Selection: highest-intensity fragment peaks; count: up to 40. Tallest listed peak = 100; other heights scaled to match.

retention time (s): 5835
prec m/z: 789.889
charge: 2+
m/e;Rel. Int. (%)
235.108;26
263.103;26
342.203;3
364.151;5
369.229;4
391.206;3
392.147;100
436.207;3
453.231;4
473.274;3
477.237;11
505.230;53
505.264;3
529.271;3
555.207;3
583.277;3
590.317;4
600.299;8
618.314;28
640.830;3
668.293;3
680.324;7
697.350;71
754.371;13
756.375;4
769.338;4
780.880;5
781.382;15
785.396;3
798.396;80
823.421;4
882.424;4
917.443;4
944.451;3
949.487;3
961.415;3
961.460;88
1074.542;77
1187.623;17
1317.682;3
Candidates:
1) DFEILYTPFFMR - 99%
Modified residues: none | Elemental formula: C77H107N15O19S | Calculated monoisotopic mass: 1577.7588 Da | Intensity explained: 90% | Bonds covered: 8 of 11 | Precursor neutral mass: 1577.763 Da | Stretches of unproven order: D1-F2, F10-R12
Marked peaks: b3 = 392.147 | y7 = 961.460 | y6 = 798.396 | y8 = 1074.542 | y5 = 697.350 | b4 = 505.230 | b5 = 618.314 | b2 = 263.103 | a2 = 235.108 | y9 = 1187.623 | b6 = 781.382 | a4 = 477.237 | y4 = 600.299 | y5-NH3 = 680.324 | a3 = 364.151 | parent-H2O++ = 780.880 | y3 = 453.231 | b7 = 882.424 | a5 = 590.317 | y8-NH3++ = 529.271 | y3-NH3 = 436.207 | y4-NH3 = 583.277

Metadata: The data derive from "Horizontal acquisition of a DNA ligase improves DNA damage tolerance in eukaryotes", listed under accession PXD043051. Sample source (organism): Adineta vaga. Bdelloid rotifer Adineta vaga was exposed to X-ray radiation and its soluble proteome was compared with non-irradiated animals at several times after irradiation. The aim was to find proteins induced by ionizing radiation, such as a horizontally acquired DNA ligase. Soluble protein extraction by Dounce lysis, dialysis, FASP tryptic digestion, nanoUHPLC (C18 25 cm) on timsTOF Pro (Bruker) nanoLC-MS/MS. Experimental condition: material: whole animal soluble protein extract. The protein sample was treated with trypsin for digestion. Mass spectrometer: timsTOF Pro.